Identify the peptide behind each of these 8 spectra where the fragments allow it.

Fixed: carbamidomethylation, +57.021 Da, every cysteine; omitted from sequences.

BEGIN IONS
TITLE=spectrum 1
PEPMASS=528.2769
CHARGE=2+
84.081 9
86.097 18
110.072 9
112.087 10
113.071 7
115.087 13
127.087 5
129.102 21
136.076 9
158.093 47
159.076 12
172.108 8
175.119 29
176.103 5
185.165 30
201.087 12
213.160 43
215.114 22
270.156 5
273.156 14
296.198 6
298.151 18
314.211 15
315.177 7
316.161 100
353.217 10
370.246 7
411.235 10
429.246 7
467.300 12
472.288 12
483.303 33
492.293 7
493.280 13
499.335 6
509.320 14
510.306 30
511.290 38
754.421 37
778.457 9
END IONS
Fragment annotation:
m/z 86.10: imm L/I
m/z 112.09: imm R-NH3
m/z 158.09: y1-NH3
m/z 175.12: y1
m/z 201.09: b2
m/z 472.29: y4
m/z 493.28: internal PGQPL
m/z 754.42: y7
Possible identities:
  AETPGQPLSR	65%

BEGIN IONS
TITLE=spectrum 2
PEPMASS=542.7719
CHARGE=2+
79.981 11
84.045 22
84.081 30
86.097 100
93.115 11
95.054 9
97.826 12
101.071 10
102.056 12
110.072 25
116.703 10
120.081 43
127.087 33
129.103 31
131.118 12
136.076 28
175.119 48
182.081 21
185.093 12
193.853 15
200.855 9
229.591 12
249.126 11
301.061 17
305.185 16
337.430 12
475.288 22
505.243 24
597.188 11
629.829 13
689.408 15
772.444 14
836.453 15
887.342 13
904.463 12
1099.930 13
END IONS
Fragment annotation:
m/z 84.08: imm K-NH3
m/z 86.10: imm L/I
m/z 129.10: y1-H2O
m/z 185.09: b2-CH4SO
m/z 305.19: y3
m/z 475.29: y5
m/z 689.41: y7
m/z 836.45: y8
Possible identities:
  TM[Oxidation]M[Oxidation]TLGLTGK	70%

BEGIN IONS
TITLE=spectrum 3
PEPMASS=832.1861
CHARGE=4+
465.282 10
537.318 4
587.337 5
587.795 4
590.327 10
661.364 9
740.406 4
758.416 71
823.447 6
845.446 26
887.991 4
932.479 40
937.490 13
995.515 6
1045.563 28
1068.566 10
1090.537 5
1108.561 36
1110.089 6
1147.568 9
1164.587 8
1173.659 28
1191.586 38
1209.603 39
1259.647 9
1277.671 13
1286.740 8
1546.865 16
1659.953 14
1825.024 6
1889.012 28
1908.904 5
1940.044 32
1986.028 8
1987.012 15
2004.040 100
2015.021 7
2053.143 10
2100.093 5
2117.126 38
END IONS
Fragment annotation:
m/z 465.28: b4
m/z 587.34: y11^2
m/z 590.33: y5
m/z 661.36: y6
m/z 740.41: y7-H2O
m/z 758.42: y7
m/z 823.45: b7
m/z 845.45: y8
m/z 887.99: y16^2
m/z 932.48: y9
m/z 937.49: b8
m/z 1045.56: y10
m/z 1090.54: b10-H2O
m/z 1108.56: b10
m/z 1173.66: y11
m/z 1191.59: b11-H2O
m/z 1209.60: b11
m/z 1286.74: y12
m/z 1546.87: y14
m/z 1659.95: y15
m/z 1825.02: y17-CH4SO
m/z 1889.01: y17
m/z 1908.90: b17-H2O
m/z 1940.04: y18-CH4SO
m/z 1986.03: y18-H2O
m/z 1987.01: y18-NH3
m/z 2004.04: y18
m/z 2053.14: y19-CH4SO
m/z 2100.09: y19-NH3
m/z 2117.13: y19
Possible identities:
  IITHPNFNGNTLDNDIM[Oxidation]LIKLSSPATLNSR	99%
Mods: oxidation on M17 | Bonds covered: 18 of 29 | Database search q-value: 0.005

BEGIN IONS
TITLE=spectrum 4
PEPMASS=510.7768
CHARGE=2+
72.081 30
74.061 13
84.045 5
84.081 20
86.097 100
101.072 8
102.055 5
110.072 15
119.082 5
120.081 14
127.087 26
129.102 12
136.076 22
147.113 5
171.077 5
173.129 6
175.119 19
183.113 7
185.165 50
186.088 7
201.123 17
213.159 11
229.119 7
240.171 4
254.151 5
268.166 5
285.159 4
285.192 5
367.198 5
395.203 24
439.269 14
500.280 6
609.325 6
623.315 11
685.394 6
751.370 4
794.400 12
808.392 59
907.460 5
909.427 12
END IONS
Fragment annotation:
m/z 72.08: imm V
m/z 84.05: imm Q-NH3
m/z 86.10: imm L/I
m/z 101.07: imm Q
m/z 136.08: imm Y
m/z 175.12: y1
m/z 185.17: a2
m/z 186.09: internal GQ
m/z 201.12: internal LD-CO
m/z 213.16: b2
m/z 229.12: internal LD
m/z 395.20: y3
m/z 609.33: b6-NH3
m/z 623.32: y5
m/z 751.37: y6
m/z 808.39: y7
m/z 907.46: y8
Possible identities:
  LVGQLDGYR	95%
Mods: none | Bonds covered: 6 of 8 | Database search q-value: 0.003

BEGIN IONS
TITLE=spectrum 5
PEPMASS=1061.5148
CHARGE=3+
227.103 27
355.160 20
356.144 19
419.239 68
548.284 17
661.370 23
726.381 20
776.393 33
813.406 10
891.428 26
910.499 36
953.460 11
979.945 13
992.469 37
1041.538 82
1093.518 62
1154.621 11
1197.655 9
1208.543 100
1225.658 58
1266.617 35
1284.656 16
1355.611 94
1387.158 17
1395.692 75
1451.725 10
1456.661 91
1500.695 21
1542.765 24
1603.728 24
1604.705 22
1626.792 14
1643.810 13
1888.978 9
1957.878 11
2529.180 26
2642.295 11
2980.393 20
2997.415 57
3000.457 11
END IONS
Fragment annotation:
m/z 227.10: internal PE
m/z 355.16: internal PEQ
m/z 356.14: internal PEE
m/z 419.24: y3
m/z 548.28: y4
m/z 661.37: y5
m/z 726.38: b13^2
m/z 776.39: y6
m/z 891.43: y7
m/z 910.50: b8
m/z 992.47: y8
m/z 1093.52: y9
m/z 1154.62: b10
m/z 1197.66: a11
m/z 1208.54: y10
m/z 1225.66: b11
m/z 1355.61: y11
m/z 1456.66: y12
m/z 1603.73: y13
m/z 1957.88: y16
m/z 2980.39: y25-H2O
Possible identities:
  LAPEELTRPFAPEQFTFDTTDDLEPFR	99%
Mods: none | Bonds covered: 15 of 26 | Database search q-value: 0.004

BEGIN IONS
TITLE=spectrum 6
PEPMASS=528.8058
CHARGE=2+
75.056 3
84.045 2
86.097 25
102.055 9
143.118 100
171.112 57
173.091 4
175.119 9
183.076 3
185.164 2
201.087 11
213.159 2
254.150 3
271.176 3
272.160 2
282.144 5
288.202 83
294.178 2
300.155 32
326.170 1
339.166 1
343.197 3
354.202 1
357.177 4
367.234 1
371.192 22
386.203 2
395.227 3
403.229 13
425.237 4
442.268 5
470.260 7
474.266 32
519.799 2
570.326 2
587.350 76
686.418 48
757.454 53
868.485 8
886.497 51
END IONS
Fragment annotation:
m/z 84.05: imm E-H2O
m/z 86.10: imm L/I
m/z 102.06: imm E
m/z 143.12: a2
m/z 171.11: b2
m/z 173.09: internal EA-CO
m/z 175.12: y1
m/z 183.08: internal EA-H2O
m/z 185.16: internal VL-CO
m/z 201.09: internal EA
m/z 213.16: internal VL
m/z 271.18: y2-NH3
m/z 272.16: a3
m/z 282.14: b3-H2O
m/z 288.20: y2
m/z 294.18: y5^2
m/z 300.16: b3
m/z 343.20: a4
m/z 371.19: b4
m/z 386.20: y3-NH3
m/z 403.23: y3
m/z 442.27: a5
m/z 470.26: b5
m/z 474.27: y4
m/z 519.80: precursor-H2O^2
m/z 570.33: y5-NH3
m/z 587.35: y5
m/z 686.42: y6
m/z 757.45: y7
m/z 868.49: y8-H2O
m/z 886.50: y8
Possible identities:
  GIEAVLADLR	99%
Mods: none | Bonds covered: 8 of 9 | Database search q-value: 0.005

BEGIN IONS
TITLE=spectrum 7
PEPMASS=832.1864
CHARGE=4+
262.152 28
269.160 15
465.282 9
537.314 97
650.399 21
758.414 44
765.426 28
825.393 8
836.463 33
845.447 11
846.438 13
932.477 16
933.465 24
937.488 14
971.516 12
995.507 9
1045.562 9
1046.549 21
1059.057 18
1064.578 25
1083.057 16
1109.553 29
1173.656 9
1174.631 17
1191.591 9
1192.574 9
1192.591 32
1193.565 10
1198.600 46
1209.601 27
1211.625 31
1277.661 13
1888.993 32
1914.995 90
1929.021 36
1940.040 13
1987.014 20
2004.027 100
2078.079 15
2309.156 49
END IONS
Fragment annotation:
m/z 262.15: y2
m/z 465.28: b4
m/z 758.41: y7
m/z 765.43: y14-NH3^2
m/z 845.45: y8
m/z 932.48: y9
m/z 937.49: b8
m/z 1045.56: y10
m/z 1059.06: y19^2
m/z 1173.66: y11
m/z 1191.59: b11-H2O
m/z 1192.57: b11-NH3
m/z 1209.60: b11
m/z 1940.04: y18-CH4SO
m/z 1987.01: y18-NH3
m/z 2004.03: y18
Possible identities:
  IITHPNFNGNTLDNDIM[Oxidation]LIKLSSPATLNSR	90%
Mods: oxidation on M17 | Bonds covered: 10 of 29 | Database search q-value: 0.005

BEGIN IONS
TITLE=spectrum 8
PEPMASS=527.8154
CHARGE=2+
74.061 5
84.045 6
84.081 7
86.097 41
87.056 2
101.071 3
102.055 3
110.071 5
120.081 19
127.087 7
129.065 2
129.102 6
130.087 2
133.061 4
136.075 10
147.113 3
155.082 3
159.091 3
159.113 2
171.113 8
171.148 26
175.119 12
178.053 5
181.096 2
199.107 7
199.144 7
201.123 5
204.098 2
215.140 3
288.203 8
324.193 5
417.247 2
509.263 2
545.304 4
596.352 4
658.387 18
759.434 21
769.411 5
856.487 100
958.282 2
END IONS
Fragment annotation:
m/z 74.06: imm T
m/z 84.05: imm E-H2O
m/z 86.10: imm L/I
m/z 101.07: imm Q
m/z 102.06: imm E
m/z 171.11: internal PT-CO
m/z 171.15: a2
m/z 175.12: y1
m/z 181.10: internal PT-H2O
m/z 199.11: internal PT
m/z 199.14: b2
m/z 215.14: internal TL
m/z 288.20: y2
m/z 417.25: y3
m/z 545.30: y4
m/z 658.39: y5
m/z 759.43: y6
m/z 856.49: y7
Possible identities:
  VVPTLQELR	98%
Mods: none | Bonds covered: 7 of 8 | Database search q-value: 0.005

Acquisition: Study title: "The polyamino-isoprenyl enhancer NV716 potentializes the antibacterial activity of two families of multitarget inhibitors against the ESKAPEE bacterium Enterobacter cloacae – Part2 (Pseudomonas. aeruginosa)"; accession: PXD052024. Species sampled: Pseudomonas aeruginosa BWHPSA046. Digestion enzyme: trypsin. Analysis was carried out on Q Exactive Plus. Multiply charged fragments may be listed at their singly charged m/z, since the data were charge-deconvoluted.